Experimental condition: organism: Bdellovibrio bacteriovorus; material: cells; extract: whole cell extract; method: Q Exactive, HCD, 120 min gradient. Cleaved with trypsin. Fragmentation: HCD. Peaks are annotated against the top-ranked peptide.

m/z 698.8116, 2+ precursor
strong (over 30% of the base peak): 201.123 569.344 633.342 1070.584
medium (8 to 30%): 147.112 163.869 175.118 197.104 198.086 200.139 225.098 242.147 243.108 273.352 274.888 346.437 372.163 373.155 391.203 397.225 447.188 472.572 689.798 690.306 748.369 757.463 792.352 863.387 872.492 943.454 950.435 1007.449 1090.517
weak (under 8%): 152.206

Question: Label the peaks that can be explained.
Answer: 175.118 = y1 | 633.342 = y5 | 748.369 = y6 | 863.387 = y7 | 950.435 = y8 | 1007.449 = y9 | 243.108 = b2 | 569.344 = y5-CH4SO | 943.454 = y9-CH4SO | 1090.517 = y10-CH4SO | 225.098 = b2-H2O | 372.163 = b3-H2O | 373.155 = b3-NH3 | 689.798 = precursor-H2O^2 | 690.306 = precursor-NH3^2

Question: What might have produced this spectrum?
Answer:
- QNFGSDDPM(ox)TIR, confident, 99%

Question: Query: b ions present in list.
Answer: b2.

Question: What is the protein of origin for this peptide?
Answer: PNPLA domain-containing protein (B9G79_00310, A0A1Z3N3R1, Bdellovibrio bacteriovorus), residues 48 to 59.

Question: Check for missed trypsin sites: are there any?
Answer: No.

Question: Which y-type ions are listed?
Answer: y1, y5, y6, y7, y8 and y9.